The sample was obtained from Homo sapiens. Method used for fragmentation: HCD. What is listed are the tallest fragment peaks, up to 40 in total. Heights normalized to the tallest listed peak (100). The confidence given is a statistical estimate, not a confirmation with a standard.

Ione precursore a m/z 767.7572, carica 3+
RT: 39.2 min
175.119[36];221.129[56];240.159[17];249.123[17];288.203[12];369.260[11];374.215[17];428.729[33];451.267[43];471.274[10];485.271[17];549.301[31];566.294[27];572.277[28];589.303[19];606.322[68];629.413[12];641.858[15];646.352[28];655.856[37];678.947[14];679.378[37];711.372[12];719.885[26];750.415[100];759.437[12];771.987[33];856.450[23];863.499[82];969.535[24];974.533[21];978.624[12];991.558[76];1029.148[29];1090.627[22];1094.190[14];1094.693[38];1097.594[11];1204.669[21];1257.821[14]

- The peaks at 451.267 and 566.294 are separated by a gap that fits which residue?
  Peak-to-peak difference 115.027; matches aspartate (D), residue mass 115.027.

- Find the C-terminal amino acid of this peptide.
  The residue is arginine (R).

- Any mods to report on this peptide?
  No modifications to list.

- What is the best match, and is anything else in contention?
  RMRFHKLQNVQIALDYLR
Estimated probability: 0.99
Competing matches: none found

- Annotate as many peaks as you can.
  - y1+, 175.119
- y2+, 288.203
- y3+, 451.267
- y4+, 566.294
- int. MRFH, 572.277
- y5+, 679.378
- y6+, 750.415
- y7+, 863.499
- y8-NH3+, 974.533
- y8+, 991.558
- y9+, 1090.627
- y10+, 1204.669

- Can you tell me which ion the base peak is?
  The ion observed at m/z 750.415 is y6+. It represents the last 6 residues (ALDYLR), charge 1+.

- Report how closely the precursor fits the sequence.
  Theory gives m/z 767.7635; the error is then -8.3 ppm.